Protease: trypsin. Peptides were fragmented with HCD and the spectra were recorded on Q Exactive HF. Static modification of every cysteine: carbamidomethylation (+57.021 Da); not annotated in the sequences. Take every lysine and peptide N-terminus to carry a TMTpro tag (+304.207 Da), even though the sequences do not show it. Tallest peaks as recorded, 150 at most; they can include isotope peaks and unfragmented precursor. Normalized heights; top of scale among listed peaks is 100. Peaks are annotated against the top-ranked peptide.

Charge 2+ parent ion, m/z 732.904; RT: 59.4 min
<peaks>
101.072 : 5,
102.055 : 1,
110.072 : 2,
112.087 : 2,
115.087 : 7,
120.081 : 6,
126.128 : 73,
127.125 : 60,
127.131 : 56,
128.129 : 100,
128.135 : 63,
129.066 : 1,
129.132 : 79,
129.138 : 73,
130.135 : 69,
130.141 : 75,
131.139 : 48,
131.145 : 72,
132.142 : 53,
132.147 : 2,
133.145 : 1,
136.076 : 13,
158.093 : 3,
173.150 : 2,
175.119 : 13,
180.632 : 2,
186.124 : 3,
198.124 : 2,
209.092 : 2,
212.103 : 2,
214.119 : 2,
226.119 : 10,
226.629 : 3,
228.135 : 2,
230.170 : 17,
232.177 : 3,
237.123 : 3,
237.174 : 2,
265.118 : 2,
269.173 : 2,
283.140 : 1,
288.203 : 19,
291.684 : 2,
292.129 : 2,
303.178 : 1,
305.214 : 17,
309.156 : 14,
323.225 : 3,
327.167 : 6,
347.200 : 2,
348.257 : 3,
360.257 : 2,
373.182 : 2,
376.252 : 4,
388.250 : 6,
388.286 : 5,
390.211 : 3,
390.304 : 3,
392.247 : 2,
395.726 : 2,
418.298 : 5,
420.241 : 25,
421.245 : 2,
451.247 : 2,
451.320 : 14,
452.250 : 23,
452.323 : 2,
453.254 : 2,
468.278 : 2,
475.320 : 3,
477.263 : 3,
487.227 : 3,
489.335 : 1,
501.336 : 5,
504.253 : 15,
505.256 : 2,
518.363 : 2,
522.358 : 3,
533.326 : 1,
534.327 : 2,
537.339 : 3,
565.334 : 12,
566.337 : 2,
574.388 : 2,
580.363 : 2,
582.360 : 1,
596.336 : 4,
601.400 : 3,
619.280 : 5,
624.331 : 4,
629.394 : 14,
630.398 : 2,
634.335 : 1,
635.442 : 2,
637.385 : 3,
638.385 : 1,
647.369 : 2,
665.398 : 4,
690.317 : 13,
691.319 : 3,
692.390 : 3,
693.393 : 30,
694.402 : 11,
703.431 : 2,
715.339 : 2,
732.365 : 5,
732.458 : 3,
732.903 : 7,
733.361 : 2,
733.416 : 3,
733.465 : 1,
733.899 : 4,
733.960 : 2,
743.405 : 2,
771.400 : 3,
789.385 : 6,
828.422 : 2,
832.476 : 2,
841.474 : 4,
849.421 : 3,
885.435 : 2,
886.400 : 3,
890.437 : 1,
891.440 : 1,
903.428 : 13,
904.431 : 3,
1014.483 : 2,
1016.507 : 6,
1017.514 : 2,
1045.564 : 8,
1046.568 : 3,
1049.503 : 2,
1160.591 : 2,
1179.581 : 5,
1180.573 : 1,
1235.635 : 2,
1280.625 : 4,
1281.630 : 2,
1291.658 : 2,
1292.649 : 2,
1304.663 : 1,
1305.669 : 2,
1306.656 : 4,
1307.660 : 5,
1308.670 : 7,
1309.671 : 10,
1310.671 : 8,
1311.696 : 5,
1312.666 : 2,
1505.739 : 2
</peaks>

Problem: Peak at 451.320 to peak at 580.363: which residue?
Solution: The observed gap, 129.043, agrees with the residue mass of glutamate (E), 129.043.

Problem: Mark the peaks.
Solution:
451.320: y(1)
580.363: y(2)
637.385: y(3)
841.474: y(5)
1045.564: y(7)
420.241: b(1)
477.263: b(2)
624.331: b(3)
771.400: b(4)
828.422: b(5)
885.435: b(6)
1014.483: b(7)
392.247: a(1)
596.336: a(3)
743.405: a(4)
732.903: precursor²⁺
102.055: imm(E)
120.081: imm(F)
305.214: cleaved tag
126.128: reporter ion
127.125: reporter ion
127.131: reporter ion
128.129: reporter ion
128.135: reporter ion
129.132: reporter ion
129.138: reporter ion
130.135: reporter ion
130.141: reporter ion
131.139: reporter ion
131.145: reporter ion
132.142: reporter ion
132.147: reporter ion
133.145: reporter ion
421.245: b(1) 13C
452.323: y(1) 13C
638.385: y(3) 13C
1046.568: y(7) 13C

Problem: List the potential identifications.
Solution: N[+0.9840]GFFGGEK 99%

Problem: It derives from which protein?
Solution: (thale cress) hypothetical protein (AXX17_At1g03340, A0A178WEF3), residues 139 to 146.

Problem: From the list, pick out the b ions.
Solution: b1, b2, b3, b4, b5, b6 and b7.

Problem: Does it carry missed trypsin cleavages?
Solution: No site was missed.